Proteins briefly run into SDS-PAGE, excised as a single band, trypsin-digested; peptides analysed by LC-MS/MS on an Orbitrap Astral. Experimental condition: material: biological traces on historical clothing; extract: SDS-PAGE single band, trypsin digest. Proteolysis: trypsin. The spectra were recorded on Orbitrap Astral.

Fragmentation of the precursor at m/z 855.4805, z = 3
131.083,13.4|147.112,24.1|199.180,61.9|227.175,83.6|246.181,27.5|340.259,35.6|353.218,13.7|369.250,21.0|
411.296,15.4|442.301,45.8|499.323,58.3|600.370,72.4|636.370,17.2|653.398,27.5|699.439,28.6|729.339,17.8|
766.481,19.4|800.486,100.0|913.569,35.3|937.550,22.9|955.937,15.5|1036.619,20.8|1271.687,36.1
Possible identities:
  IILAAGNINGVASVDDQITVTGPVVK | 99%
Theoretical neutral mass: 2563.4221 Da; Precursor mass error: -1.0 ppm; Cleavages seen: 16 of 25; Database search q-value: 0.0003
Fragment assignments:
mz,ion
147.112,y1
246.181,y2
442.301,y4
499.323,y5
600.370,y6
699.439,y7
800.486,y8
913.569,y9
1271.687,y12
227.175,b2
340.259,b3
411.296,b4
653.398,b7
766.481,b8
937.550,b10
1036.619,b11
636.370,b7-NH3
199.180,a2
353.218,GPVV internal
369.250,ILAA internal